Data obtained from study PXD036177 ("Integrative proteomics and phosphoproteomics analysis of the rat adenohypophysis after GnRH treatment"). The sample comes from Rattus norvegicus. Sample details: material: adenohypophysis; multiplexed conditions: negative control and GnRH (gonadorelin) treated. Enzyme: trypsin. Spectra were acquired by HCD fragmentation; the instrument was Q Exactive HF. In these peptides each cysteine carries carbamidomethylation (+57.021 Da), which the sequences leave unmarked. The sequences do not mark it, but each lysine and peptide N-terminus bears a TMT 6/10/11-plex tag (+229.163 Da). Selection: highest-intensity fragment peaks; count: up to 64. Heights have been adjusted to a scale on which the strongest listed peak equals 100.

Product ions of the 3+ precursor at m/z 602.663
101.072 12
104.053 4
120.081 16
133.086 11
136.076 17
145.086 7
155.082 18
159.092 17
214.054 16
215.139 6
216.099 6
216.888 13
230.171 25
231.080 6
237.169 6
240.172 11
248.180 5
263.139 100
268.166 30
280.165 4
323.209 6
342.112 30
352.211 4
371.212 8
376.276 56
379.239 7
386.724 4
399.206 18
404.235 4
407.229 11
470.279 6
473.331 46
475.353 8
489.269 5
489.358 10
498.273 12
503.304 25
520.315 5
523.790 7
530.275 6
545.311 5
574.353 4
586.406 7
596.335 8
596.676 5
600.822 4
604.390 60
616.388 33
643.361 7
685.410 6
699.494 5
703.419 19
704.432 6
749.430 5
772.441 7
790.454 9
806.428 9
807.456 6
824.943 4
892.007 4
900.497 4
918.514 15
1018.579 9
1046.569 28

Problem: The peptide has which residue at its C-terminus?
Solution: F, that is, phenylalanine.

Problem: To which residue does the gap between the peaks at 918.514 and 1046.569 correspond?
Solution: The spacing comes out at 128.055. That corresponds to glutamine (Q), residue mass 128.059.

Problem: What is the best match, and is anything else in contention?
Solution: SSVLSSQQPGLMVPF
Posterior probability: 99%
Runners-up: none found

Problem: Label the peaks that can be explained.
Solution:
101.072  Imm-Q
104.053  Imm-M
120.081  Imm-F
230.171  intact tag
263.139  y2
268.166  internal PGL
399.206  internal PGLM
404.235  b2
498.273  internal PGLMV
503.304  b3
616.388  b4
685.410  b5-H2O
703.419  b5
772.441  b6-H2O
790.454  b6
900.497  b7-H2O
918.514  b7
1018.579  a8
1046.569  b8

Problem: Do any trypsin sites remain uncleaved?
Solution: No.

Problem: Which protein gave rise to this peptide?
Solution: SEC24 homolog A, COPII coat complex component (Sec24a, D3ZZA8), residues 876 to 890.

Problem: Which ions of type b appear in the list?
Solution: b2, b3, b4, b5, b6, b7 and b8.

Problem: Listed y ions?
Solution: y2.